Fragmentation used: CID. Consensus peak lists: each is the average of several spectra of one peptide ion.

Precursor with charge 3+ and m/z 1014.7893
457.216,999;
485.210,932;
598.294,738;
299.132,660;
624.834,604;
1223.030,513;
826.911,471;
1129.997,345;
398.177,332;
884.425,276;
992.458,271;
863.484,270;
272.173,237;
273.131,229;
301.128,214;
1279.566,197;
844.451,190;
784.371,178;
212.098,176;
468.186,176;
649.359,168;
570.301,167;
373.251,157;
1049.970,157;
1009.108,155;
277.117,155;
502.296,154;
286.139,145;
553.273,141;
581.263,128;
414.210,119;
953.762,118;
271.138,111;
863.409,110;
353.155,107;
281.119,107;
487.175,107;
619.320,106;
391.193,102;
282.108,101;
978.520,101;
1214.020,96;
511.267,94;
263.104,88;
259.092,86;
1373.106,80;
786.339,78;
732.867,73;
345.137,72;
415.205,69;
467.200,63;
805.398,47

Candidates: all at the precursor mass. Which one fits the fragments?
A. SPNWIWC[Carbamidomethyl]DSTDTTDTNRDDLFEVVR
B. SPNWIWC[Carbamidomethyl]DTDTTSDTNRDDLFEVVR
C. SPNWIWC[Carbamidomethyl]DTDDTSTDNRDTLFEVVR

C: SPNWIWC[Carbamidomethyl]DTDDTSTDNRDTLFEVVR.

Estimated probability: 0.99
Matched peaks: internal PN (212.098) | a3 (271.138) | internal NW-CO (273.131) | internal FE (277.117) | b3-H2O (281.119) | b3-NH3 (282.108) | b3 (299.132) | internal NW (301.128) | y3 (373.251) | internal PNW (398.177) | internal NWI (414.210) | a4 (457.216) | b4-H2O (467.200) | b4-NH3 (468.186) | b4 (485.210) | y4 (502.296) | internal PNWI (511.267) | a5 (570.301) | b5-NH3 (581.263) | b5 (598.294) | y10^2 (624.834) | y5 (649.359) | y12^2 (732.867) | b6 (784.371) | y14^2 (826.911) | y7 (863.484) | y15^2 (884.425) | y8 (978.520) | y17^2 (992.458) | precursor-NH3^3 (1009.108) | y18^2 (1049.970) | y19^2 (1129.997) | y20-H2O^2 (1214.020) | y20^2 (1223.030) | y21^2 (1279.566)